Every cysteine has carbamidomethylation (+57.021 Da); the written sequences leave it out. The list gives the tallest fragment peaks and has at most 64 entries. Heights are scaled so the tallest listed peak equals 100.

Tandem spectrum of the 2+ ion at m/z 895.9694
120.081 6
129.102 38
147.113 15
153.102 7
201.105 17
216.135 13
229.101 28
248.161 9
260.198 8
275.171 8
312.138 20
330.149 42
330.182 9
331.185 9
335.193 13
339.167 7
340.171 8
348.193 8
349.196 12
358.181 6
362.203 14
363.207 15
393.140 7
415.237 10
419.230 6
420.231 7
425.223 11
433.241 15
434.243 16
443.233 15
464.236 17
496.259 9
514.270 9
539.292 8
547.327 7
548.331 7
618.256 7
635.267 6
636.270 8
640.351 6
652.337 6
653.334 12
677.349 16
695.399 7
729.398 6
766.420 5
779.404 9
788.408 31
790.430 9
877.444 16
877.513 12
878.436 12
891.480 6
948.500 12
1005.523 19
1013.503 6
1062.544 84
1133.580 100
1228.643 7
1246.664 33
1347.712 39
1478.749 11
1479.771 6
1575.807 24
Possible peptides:
1. SKPMTIAGGGTLNVESTK (0.99)
Mods: none
Error: -0.1 ppm
Explained intensity: 67%
Cleavages seen: 16 of 17
Specificity: one end was not made by the enzyme
Residues the ladder does not order: S1-K2
Peaks accounted for: y1-H2O at 129.10 | y1 at 147.11 | int PM-CO at 201.11 | b2 at 216.14 | int PM at 229.10 | y2 at 248.16 | int PMT-H2O at 312.14 | int PMT at 330.15 | y3 at 335.19 | int PMTI at 443.23 | y4 at 464.24 | int PMTIA at 514.27 | b6-H2O at 640.35 | y6 at 677.35 | b7 at 729.40 | y16-H2O++ at 779.40 | y16++ at 788.41 | y7 at 790.43 | y8 at 891.48 | y9 at 948.50 | y10 at 1005.52 | y11 at 1062.54 | y12 at 1133.58 | b13 at 1228.64 | y13 at 1246.66 | y14 at 1347.71 | y15 at 1478.75 | y16 at 1575.81

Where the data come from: The specimen is from Prevotella intermedia ATCC 25611 = DSM 20706. Conditions of this sample: strain: ATCC 25611. Protease used: trypsin. Analysis was carried out on Orbitrap Fusion Lumos.